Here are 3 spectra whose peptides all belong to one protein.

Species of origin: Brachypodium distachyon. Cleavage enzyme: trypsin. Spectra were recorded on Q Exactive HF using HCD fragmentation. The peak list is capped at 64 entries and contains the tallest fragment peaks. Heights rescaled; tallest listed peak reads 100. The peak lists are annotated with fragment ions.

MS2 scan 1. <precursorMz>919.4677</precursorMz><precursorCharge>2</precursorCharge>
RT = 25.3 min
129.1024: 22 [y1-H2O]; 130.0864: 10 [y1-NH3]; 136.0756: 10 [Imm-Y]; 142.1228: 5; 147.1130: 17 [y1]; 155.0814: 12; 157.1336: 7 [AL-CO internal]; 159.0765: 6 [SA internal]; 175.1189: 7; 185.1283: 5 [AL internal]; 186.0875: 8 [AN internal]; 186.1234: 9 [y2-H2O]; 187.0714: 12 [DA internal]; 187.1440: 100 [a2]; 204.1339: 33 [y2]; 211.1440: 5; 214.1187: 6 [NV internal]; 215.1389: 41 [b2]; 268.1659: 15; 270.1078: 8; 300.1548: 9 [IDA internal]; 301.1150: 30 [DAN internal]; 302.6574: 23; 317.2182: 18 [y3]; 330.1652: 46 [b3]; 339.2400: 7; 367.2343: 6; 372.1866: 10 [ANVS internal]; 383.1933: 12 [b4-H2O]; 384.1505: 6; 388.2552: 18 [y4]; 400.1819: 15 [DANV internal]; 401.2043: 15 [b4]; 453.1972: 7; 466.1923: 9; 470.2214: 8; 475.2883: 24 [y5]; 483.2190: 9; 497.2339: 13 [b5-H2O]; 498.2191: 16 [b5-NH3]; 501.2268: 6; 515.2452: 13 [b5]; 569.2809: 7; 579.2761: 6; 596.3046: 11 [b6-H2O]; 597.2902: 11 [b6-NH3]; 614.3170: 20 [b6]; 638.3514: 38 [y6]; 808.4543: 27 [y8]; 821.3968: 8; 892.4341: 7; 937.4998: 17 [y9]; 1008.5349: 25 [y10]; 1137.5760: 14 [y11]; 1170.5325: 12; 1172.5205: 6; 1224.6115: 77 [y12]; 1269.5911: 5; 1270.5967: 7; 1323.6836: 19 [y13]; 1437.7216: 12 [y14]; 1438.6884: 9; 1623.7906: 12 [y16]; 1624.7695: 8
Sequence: TIDANVSEAEGIYSALGK - very high

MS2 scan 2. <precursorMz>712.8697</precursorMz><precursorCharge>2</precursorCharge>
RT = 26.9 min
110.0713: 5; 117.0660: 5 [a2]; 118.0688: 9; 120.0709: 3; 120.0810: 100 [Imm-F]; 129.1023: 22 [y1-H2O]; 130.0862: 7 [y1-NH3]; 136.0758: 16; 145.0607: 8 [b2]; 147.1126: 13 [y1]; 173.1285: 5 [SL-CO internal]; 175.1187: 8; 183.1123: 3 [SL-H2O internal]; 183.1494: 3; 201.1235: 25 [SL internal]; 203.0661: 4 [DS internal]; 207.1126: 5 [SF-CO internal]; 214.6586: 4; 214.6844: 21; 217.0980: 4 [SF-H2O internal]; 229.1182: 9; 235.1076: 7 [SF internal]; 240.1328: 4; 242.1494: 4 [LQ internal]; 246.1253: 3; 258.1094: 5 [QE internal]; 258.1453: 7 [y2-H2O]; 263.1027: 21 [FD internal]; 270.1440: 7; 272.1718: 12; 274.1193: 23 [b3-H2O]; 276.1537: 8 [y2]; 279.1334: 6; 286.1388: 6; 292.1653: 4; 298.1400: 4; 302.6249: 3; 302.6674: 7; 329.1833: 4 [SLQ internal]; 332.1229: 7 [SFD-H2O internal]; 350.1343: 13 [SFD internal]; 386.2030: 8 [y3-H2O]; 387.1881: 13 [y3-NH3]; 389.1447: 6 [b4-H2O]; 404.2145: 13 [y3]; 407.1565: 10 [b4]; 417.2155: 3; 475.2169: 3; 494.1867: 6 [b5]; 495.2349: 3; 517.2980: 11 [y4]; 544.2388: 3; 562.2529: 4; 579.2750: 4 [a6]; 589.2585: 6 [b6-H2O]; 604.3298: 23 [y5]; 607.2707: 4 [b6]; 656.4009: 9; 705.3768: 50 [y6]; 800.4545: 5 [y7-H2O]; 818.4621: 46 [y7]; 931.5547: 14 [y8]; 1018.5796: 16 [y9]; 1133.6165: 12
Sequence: GSFDSLLTSLQEK - very high

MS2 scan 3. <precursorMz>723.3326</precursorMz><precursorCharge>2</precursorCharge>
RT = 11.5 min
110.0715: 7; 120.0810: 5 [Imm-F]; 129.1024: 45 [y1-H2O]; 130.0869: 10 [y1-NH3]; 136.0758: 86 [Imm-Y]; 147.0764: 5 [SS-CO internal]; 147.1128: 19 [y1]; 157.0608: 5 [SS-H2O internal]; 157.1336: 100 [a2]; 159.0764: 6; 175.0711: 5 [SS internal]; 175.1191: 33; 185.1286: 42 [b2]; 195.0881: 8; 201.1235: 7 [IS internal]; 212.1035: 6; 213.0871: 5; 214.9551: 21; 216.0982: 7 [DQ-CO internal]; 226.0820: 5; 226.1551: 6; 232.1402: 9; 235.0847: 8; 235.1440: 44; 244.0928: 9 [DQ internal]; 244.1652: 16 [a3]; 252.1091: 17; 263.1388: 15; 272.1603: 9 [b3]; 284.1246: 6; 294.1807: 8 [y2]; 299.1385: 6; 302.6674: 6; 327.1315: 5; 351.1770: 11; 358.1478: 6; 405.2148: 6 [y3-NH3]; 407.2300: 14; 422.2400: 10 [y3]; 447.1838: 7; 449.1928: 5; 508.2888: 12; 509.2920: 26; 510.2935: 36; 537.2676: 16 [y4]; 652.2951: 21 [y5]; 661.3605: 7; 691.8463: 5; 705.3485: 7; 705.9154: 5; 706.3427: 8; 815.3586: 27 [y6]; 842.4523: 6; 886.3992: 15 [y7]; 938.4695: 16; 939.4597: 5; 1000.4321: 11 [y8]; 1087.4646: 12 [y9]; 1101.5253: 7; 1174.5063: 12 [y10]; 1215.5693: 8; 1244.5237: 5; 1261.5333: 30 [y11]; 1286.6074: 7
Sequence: AISSSNAYDDQFK - very high

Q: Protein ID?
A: Uncharacterized protein (LOC100830710, I1HUS3).

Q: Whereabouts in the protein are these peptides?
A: AISSSNAYDDQFK (112-124), TIDANVSEAEGIYSALGK (369-386), GSFDSLLTSLQEK (408-420).

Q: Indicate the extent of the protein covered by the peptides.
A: Out of 429 residues, 44; that is 10%.